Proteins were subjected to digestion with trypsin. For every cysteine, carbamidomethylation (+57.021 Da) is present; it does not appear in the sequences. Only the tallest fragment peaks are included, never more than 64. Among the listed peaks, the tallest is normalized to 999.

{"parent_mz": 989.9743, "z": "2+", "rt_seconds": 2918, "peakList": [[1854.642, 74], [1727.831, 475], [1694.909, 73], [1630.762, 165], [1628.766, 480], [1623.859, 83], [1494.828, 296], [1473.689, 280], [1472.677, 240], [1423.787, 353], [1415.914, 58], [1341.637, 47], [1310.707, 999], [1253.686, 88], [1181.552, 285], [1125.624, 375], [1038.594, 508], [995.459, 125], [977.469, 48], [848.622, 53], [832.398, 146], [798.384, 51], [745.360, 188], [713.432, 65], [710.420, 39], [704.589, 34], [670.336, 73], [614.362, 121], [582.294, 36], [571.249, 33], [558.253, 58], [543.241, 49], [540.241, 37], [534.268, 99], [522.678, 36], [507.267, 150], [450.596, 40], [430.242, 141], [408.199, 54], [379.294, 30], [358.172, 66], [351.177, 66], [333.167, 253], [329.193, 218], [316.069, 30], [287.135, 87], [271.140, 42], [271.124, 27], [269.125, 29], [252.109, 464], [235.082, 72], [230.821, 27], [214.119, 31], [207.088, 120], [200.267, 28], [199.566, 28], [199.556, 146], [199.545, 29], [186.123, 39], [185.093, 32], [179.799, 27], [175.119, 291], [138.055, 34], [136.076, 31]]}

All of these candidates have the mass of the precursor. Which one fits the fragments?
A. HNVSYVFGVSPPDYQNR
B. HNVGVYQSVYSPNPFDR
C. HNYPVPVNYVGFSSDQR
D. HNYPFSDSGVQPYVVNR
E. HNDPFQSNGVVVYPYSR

The answer is B. Matched b and y fragment ions: 5 for A, 15 for B, 3 for C, 3 for D and 3 for E.

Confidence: almost certain
Peak labels: 136.076 [Y immonium], 175.119 [y1], 185.093 [internal SP], 186.123 [internal NV-CO], 214.119 [internal NV], 235.082 [b2-NH3], 252.109 [b2], 271.140 [internal NVG], 333.167 [b3-H2O], 351.177 [b3], 408.199 [b4], 507.267 [b5], 534.268 [y4], 571.249 [internal PNPFD], 670.336 [b6], 745.360 [y6], 798.384 [b7], 832.398 [y7], 995.459 [y8], 1181.552 [y10], 1472.677 [y12], 1473.689 [y12 13C], 1628.766 [y14], 1727.831 [y15]